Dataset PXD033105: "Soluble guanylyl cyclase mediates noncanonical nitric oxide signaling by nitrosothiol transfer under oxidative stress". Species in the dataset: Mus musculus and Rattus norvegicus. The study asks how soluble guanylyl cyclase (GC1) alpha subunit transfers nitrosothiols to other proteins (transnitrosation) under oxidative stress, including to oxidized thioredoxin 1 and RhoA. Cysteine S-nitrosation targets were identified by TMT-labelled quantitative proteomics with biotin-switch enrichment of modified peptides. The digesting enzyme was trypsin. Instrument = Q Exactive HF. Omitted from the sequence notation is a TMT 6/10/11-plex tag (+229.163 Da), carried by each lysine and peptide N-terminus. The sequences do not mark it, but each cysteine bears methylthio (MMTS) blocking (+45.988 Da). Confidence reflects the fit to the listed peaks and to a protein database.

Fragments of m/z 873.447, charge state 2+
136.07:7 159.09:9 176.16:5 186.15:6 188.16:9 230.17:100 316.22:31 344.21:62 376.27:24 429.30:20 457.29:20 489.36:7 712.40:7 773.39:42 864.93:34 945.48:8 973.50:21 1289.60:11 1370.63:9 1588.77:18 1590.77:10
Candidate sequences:
- NISNDATYCIK, high, 99%
Modifications: only the fixed ones
Explained intensity: 86%
Bond coverage: 6 of 10
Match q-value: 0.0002
Protein's organism: Rattus norvegicus
Measured neutral mass: 1744.879 Da
Residues the ladder does not order: S3-D5, A6-T7, Y8-C9
Fragment assignments: 136.07 imm. Y, 230.17 whole tag, 316.22 a1, 344.21 b1, 376.27 y1, 429.30 a2, 457.29 b2, 489.36 y2, 773.39 b5, 864.93 precursor-NH3^2+, 945.48 b7, 973.50 y6, 1289.60 y9, 1370.63 b10